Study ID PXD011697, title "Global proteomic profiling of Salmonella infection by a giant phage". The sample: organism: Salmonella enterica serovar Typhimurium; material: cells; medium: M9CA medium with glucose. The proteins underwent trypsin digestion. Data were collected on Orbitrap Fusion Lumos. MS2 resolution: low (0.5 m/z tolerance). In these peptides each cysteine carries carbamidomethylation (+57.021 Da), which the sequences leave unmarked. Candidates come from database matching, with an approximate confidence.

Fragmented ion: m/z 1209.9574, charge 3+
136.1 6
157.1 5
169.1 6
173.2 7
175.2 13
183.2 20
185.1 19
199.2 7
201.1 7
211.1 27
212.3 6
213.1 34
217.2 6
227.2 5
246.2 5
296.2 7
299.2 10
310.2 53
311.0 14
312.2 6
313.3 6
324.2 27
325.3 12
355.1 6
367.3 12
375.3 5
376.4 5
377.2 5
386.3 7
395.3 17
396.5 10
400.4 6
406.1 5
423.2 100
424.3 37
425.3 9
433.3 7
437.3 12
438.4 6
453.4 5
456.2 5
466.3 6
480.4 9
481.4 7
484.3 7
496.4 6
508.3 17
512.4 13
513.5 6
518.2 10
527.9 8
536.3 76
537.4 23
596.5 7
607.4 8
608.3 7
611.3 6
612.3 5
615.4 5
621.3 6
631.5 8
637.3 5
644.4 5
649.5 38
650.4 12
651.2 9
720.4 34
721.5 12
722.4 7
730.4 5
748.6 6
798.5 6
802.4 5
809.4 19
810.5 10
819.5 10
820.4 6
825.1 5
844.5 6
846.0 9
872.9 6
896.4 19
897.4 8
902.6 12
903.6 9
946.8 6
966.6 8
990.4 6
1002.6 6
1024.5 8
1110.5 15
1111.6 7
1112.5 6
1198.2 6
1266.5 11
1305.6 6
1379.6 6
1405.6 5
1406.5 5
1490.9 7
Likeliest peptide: [Delta:H(2)C(2)]-DAPLLIAVTVLTSMETSDLHDLGVTLSPAEHAER [0.90]
PTMs: an acetaldehyde adduct on the N-terminus
Calculated mass: 3626.8502 Da
Share of listed intensity explained: 55%
Order taken from the database: D1-A2, T9-T12, S13-E15, T16-L22, G23-V24, T25-L26, P28-E30, A32-E33
Identified fragments:
175.2	y1 +R
375.3	y3 +AE
512.4	y4 +H
809.4	y7 +PAE
896.4	y8 +S
1110.5	y10 +TL
1266.5	y12 +GV
1024.5	y19 2+
1198.2	y22 2+ +SME
213.1	b2 +[Delta:H(2)C(2)]-DA
310.2	b3 +P
423.2	b4 +L
536.3	b5 +L
649.5	b6 +I
720.4	b7 +A
819.5	b8 +V
157.1	y1-H2O
902.6	b9-H2O
185.1	a2
395.3	a4
508.3	a5
424.3	b4 isotope
513.5	y4 isotope
537.4	b5 isotope
650.4	b6 isotope
721.5	b7 isotope
810.5	y7 isotope
820.4	b8 isotope
897.4	y8 isotope
1111.6	y10 isotope